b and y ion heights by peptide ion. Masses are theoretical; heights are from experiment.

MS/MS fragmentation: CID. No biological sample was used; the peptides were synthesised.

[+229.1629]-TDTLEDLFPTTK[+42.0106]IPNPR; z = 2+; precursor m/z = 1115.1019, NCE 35
mz: 446.2448 | relInt: 120 | ion: b2
mz: 483.2674 | relInt: 130 | ion: y4
mz: 547.2925 | relInt: 60 | ion: b3
mz: 596.3515 | relInt: 50 | ion: y5
mz: 660.3766 | relInt: 70 | ion: b4
mz: 663.3824 | relInt: 10 | ion: y11++
mz: 766.4570 | relInt: 60 | ion: y6
mz: 785.4172 | relInt: 20 | ion: y13++
mz: 789.4192 | relInt: 110 | ion: b5
mz: 841.9592 | relInt: 10 | ion: y14++
mz: 867.5047 | relInt: 60 | ion: y7
mz: 873.9718 | relInt: 10 | ion: b13++
mz: 892.4831 | relInt: 20 | ion: y15++
mz: 904.4461 | relInt: 609 | ion: b6
mz: 949.9965 | relInt: 30 | ion: y16++
mz: 968.5524 | relInt: 50 | ion: y8
mz: 979.5197 | relInt: 20 | ion: b15++
mz: 1017.5302 | relInt: 290 | ion: b7
mz: 1028.0460 | relInt: 20 | ion: b16++
mz: 1065.6051 | relInt: 999 | ion: y9
mz: 1164.5986 | relInt: 350 | ion: b8
mz: 1212.6736 | relInt: 360 | ion: y10
mz: 1261.6514 | relInt: 20 | ion: b9
mz: 1325.7576 | relInt: 739 | ion: y11
mz: 1362.6990 | relInt: 20 | ion: b10
mz: 1440.7845 | relInt: 240 | ion: y12
mz: 1463.7467 | relInt: 20 | ion: b11
mz: 1569.8271 | relInt: 150 | ion: y13
mz: 1633.8523 | relInt: 20 | ion: b12
mz: 1682.9113 | relInt: 60 | ion: y14
mz: 1746.9363 | relInt: 60 | ion: b13
mz: 1783.9589 | relInt: 180 | ion: y15
mz: 1898.9858 | relInt: 40 | ion: y16
mz: 1958.0320 | relInt: 20 | ion: b15

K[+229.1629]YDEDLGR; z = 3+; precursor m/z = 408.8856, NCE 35
mz: 173.1159 | relInt: 89 | ion: y3++
mz: 175.1190 | relInt: 149 | ion: y1
mz: 230.6293 | relInt: 164 | ion: y4++
mz: 232.1404 | relInt: 432 | ion: y2
mz: 261.1679 | relInt: 89 | ion: b2++
mz: 295.1506 | relInt: 209 | ion: y5++
mz: 318.6814 | relInt: 820 | ion: b3++
mz: 345.2245 | relInt: 462 | ion: y3
mz: 352.6641 | relInt: 999 | ion: y6++
mz: 383.2027 | relInt: 552 | ion: b4++
mz: 434.1958 | relInt: 60 | ion: y7++
mz: 440.7161 | relInt: 358 | ion: b5++
mz: 460.2514 | relInt: 552 | ion: y4
mz: 497.2581 | relInt: 373 | ion: b6++
mz: 521.3285 | relInt: 745 | ion: b2
mz: 589.2940 | relInt: 418 | ion: y5
mz: 636.3555 | relInt: 164 | ion: b3
mz: 704.3210 | relInt: 268 | ion: y6

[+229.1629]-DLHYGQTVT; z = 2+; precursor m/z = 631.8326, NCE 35
mz: 345.1971 | relInt: 107 | ion: b1
mz: 379.7054 | relInt: 71 | ion: b4++
mz: 408.2161 | relInt: 71 | ion: b5++
mz: 458.2812 | relInt: 250 | ion: b2
mz: 472.2454 | relInt: 892 | ion: b6++
mz: 505.2617 | relInt: 71 | ion: y5
mz: 522.7692 | relInt: 999 | ion: b7++
mz: 572.3034 | relInt: 785 | ion: b8++
mz: 595.3401 | relInt: 606 | ion: b3
mz: 668.3250 | relInt: 71 | ion: y6
mz: 758.4034 | relInt: 321 | ion: b4
mz: 815.4249 | relInt: 143 | ion: b5
mz: 918.4680 | relInt: 36 | ion: y8
mz: 943.4835 | relInt: 107 | ion: b6

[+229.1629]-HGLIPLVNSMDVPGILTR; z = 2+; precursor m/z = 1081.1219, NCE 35
mz: 367.2291 | relInt: 60 | ion: b1
mz: 389.2507 | relInt: 10 | ion: y3
mz: 424.2506 | relInt: 110 | ion: b2
mz: 537.3347 | relInt: 440 | ion: b3
mz: 559.3562 | relInt: 10 | ion: y5
mz: 650.4187 | relInt: 579 | ion: b4
mz: 651.3477 | relInt: 110 | ion: y12++
mz: 656.4090 | relInt: 170 | ion: y6
mz: 703.8868 | relInt: 10 | ion: b11++
mz: 755.4774 | relInt: 729 | ion: y7
mz: 756.4161 | relInt: 200 | ion: y14++
mz: 812.9582 | relInt: 240 | ion: y15++
mz: 860.5555 | relInt: 70 | ion: b6
mz: 870.5043 | relInt: 30 | ion: y8
mz: 959.6240 | relInt: 80 | ion: b7
mz: 1001.5448 | relInt: 20 | ion: y9
mz: 1088.5769 | relInt: 20 | ion: y10
mz: 1160.6989 | relInt: 10 | ion: b9
mz: 1202.6198 | relInt: 120 | ion: y11
mz: 1291.7394 | relInt: 10 | ion: b10
mz: 1301.6882 | relInt: 50 | ion: y12
mz: 1406.7664 | relInt: 400 | ion: b11
mz: 1414.7722 | relInt: 20 | ion: y13
mz: 1505.8347 | relInt: 100 | ion: b12
mz: 1511.8251 | relInt: 999 | ion: y14
mz: 1624.9091 | relInt: 120 | ion: y15
mz: 1737.9932 | relInt: 30 | ion: y16
mz: 1772.9930 | relInt: 10 | ion: b15
mz: 1795.0146 | relInt: 100 | ion: y17

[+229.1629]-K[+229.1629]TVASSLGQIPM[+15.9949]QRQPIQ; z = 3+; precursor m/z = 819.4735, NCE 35
mz: 357.2133 | relInt: 20 | ion: y3
mz: 394.2757 | relInt: 10 | ion: b3++
mz: 429.7943 | relInt: 20 | ion: b4++
mz: 458.7371 | relInt: 10 | ion: y7++
mz: 473.3103 | relInt: 30 | ion: b5++
mz: 507.2635 | relInt: 150 | ion: y8++
mz: 516.8263 | relInt: 50 | ion: b6++
mz: 563.8055 | relInt: 40 | ion: y9++
mz: 573.3683 | relInt: 130 | ion: b7++
mz: 587.4281 | relInt: 40 | ion: b1
mz: 601.8791 | relInt: 130 | ion: b8++
mz: 641.3729 | relInt: 40 | ion: y5
mz: 665.9084 | relInt: 889 | ion: b9++
mz: 688.4758 | relInt: 20 | ion: b2
mz: 712.8876 | relInt: 40 | ion: y12++
mz: 722.4504 | relInt: 999 | ion: b10++
mz: 756.4036 | relInt: 30 | ion: y13++
mz: 769.4315 | relInt: 60 | ion: y6
mz: 770.9768 | relInt: 589 | ion: b11++
mz: 787.5442 | relInt: 430 | ion: b3
mz: 799.9196 | relInt: 40 | ion: y14++
mz: 835.4382 | relInt: 20 | ion: y15++
mz: 844.4945 | relInt: 20 | ion: b12++
mz: 858.5813 | relInt: 30 | ion: b4
mz: 908.5238 | relInt: 40 | ion: b13++
mz: 916.4669 | relInt: 30 | ion: y7
mz: 945.6133 | relInt: 20 | ion: b5
mz: 986.5743 | relInt: 70 | ion: b14++
mz: 1013.5197 | relInt: 529 | ion: y8
mz: 1032.6454 | relInt: 20 | ion: b6
mz: 1050.6036 | relInt: 240 | ion: b15++
mz: 1099.1300 | relInt: 50 | ion: b16++
mz: 1126.6038 | relInt: 40 | ion: y9
mz: 1145.7294 | relInt: 40 | ion: b7
mz: 1155.6720 | relInt: 180 | ion: b17++
mz: 1202.7509 | relInt: 30 | ion: b8
mz: 1254.6624 | relInt: 10 | ion: y10
mz: 1311.6838 | relInt: 20 | ion: y11
mz: 1330.8094 | relInt: 40 | ion: b9
mz: 1443.8936 | relInt: 80 | ion: b10

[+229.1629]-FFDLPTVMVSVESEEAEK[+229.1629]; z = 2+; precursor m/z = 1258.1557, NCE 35
mz: 376.2757 | relInt: 154 | ion: y1
mz: 377.2386 | relInt: 77 | ion: b1
mz: 505.3183 | relInt: 31 | ion: y2
mz: 524.3070 | relInt: 92 | ion: b2
mz: 576.3555 | relInt: 108 | ion: y3
mz: 618.8115 | relInt: 31 | ion: y9++
mz: 639.3340 | relInt: 999 | ion: b3
mz: 668.3457 | relInt: 15 | ion: y10++
mz: 705.3980 | relInt: 123 | ion: y4
mz: 752.4180 | relInt: 353 | ion: b4
mz: 783.4001 | relInt: 31 | ion: y12++
mz: 834.4406 | relInt: 61 | ion: y5
mz: 849.4708 | relInt: 31 | ion: b5
mz: 882.4504 | relInt: 46 | ion: y14++
mz: 921.4727 | relInt: 138 | ion: y6
mz: 938.9924 | relInt: 31 | ion: y15++
mz: 950.5185 | relInt: 138 | ion: b6
mz: 996.5059 | relInt: 31 | ion: y16++
mz: 1049.5869 | relInt: 138 | ion: b7
mz: 1050.5153 | relInt: 261 | ion: y7
mz: 1070.0400 | relInt: 77 | ion: y17++
mz: 1149.5836 | relInt: 108 | ion: y8
mz: 1180.6274 | relInt: 215 | ion: b8
mz: 1236.6157 | relInt: 323 | ion: y9
mz: 1279.6958 | relInt: 92 | ion: b9
mz: 1335.6841 | relInt: 123 | ion: y10
mz: 1366.7278 | relInt: 46 | ion: b10
mz: 1466.7246 | relInt: 169 | ion: y11
mz: 1565.7930 | relInt: 31 | ion: y12
mz: 1594.8389 | relInt: 46 | ion: b12
mz: 1666.8407 | relInt: 830 | ion: y13
mz: 1763.8934 | relInt: 184 | ion: y14
mz: 1810.9135 | relInt: 31 | ion: b14
mz: 1876.9775 | relInt: 77 | ion: y15
mz: 1939.9561 | relInt: 15 | ion: b15

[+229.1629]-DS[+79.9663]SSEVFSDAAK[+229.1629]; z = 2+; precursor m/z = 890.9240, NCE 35
mz: 345.1971 | relInt: 320 | ion: b1
mz: 376.2757 | relInt: 480 | ion: y1
mz: 447.3128 | relInt: 130 | ion: y2
mz: 483.7765 | relInt: 20 | ion: y7++
mz: 512.1955 | relInt: 90 | ion: b2
mz: 518.3500 | relInt: 999 | ion: y3
mz: 548.2978 | relInt: 10 | ion: y8++
mz: 591.8138 | relInt: 20 | ion: y9++
mz: 599.2275 | relInt: 40 | ion: b3
mz: 633.3769 | relInt: 110 | ion: y4
mz: 635.3298 | relInt: 20 | ion: y10++
mz: 686.2596 | relInt: 50 | ion: b4
mz: 718.8290 | relInt: 180 | ion: y11++
mz: 720.4089 | relInt: 390 | ion: y5
mz: 815.3022 | relInt: 220 | ion: b5
mz: 867.4774 | relInt: 759 | ion: y6
mz: 914.3705 | relInt: 320 | ion: b6
mz: 966.5458 | relInt: 390 | ion: y7
mz: 1061.4390 | relInt: 180 | ion: b7
mz: 1095.5884 | relInt: 150 | ion: y8
mz: 1148.4711 | relInt: 50 | ion: b8
mz: 1182.6204 | relInt: 110 | ion: y9
mz: 1263.4979 | relInt: 450 | ion: b9
mz: 1269.6525 | relInt: 549 | ion: y10
mz: 1334.5350 | relInt: 40 | ion: b10
mz: 1405.5721 | relInt: 130 | ion: b11
mz: 1436.6508 | relInt: 200 | ion: y11

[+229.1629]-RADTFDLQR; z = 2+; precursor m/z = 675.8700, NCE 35
mz: 303.1775 | relInt: 20 | ion: y2
mz: 386.2713 | relInt: 80 | ion: b1
mz: 416.2616 | relInt: 999 | ion: y3
mz: 457.3084 | relInt: 30 | ion: b2
mz: 468.2429 | relInt: 180 | ion: b6++
mz: 524.7849 | relInt: 30 | ion: b7++
mz: 531.2885 | relInt: 30 | ion: y4
mz: 572.3354 | relInt: 559 | ion: b3
mz: 588.8141 | relInt: 130 | ion: b8++
mz: 779.4046 | relInt: 569 | ion: y6
mz: 820.4515 | relInt: 20 | ion: b5
mz: 894.4316 | relInt: 50 | ion: y7
mz: 935.4784 | relInt: 989 | ion: b6
mz: 965.4687 | relInt: 130 | ion: y8
mz: 1048.5625 | relInt: 30 | ion: b7
mz: 1176.6211 | relInt: 150 | ion: b8

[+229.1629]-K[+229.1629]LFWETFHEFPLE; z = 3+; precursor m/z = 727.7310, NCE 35
mz: 261.1445 | relInt: 20 | ion: y2
mz: 358.1973 | relInt: 140 | ion: y3
mz: 505.2657 | relInt: 50 | ion: y4
mz: 517.3336 | relInt: 90 | ion: b4++
mz: 581.8549 | relInt: 30 | ion: b5++
mz: 632.3787 | relInt: 40 | ion: b6++
mz: 700.5121 | relInt: 10 | ion: b2
mz: 705.9129 | relInt: 110 | ion: b7++
mz: 774.4424 | relInt: 180 | ion: b8++
mz: 838.9637 | relInt: 579 | ion: b9++
mz: 912.4979 | relInt: 999 | ion: b10++
mz: 1017.5663 | relInt: 30 | ion: b12++
mz: 1410.8186 | relInt: 20 | ion: b7

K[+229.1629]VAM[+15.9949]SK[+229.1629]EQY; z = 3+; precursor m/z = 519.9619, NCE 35
mz: 182.0812 | relInt: 75 | ion: y1
mz: 310.1397 | relInt: 125 | ion: y2
mz: 338.2067 | relInt: 300 | ion: b4++
mz: 381.7227 | relInt: 100 | ion: b5++
mz: 439.1823 | relInt: 175 | ion: y3
mz: 442.2398 | relInt: 75 | ion: y5++
mz: 457.3336 | relInt: 225 | ion: b2
mz: 528.3707 | relInt: 250 | ion: b3
mz: 551.2760 | relInt: 250 | ion: y7++
mz: 560.3516 | relInt: 999 | ion: b6++
mz: 624.8729 | relInt: 750 | ion: b7++
mz: 675.4061 | relInt: 75 | ion: b4
mz: 688.9022 | relInt: 325 | ion: b8++
mz: 796.4402 | relInt: 25 | ion: y4
mz: 883.4723 | relInt: 100 | ion: y5